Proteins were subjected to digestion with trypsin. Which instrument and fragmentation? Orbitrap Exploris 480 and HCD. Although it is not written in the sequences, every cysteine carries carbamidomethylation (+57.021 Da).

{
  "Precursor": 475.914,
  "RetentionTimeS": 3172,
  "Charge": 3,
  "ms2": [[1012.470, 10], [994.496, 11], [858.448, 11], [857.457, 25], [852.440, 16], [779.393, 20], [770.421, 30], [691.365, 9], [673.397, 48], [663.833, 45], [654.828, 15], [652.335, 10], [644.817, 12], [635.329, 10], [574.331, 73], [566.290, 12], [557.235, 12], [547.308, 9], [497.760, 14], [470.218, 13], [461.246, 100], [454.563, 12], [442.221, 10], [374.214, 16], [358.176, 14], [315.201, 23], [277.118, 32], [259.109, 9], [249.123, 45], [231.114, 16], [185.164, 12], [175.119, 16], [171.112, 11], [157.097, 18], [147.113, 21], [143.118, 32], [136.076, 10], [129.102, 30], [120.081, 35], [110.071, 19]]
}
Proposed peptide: VGGAFHSPLMNPAK
Chance of being right: 0.99
Modifications: none | Chemical formula: C64H100N18O17S | Theoretical neutral mass: 1424.7235 Da | Matched intensity: 31% | Bond coverage: 7 of 13 | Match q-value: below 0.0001 | Neutral mass: 1424.720 Da | Order not shown by the fragments: G3-F5, P8-N11, P12-A13
Peak labels: 147.113 (y1); 315.201 (y3); 770.421 (y7); 857.457 (y8); 497.760 (y9(2+)); 663.833 (y13(2+)); 157.097 (b2); 654.828 (y13-H2O(2+)); 129.102 (a2); 110.071 (Imm-H); 120.081 (Imm-F)
Probably mixed in: EFVISAQR, charge 2, m/z 475.26; its peaks: 175.119 (y1); 277.118 (b2); 374.214 (y3); 461.246 (y4); 574.331 (y5); 673.397 (y6)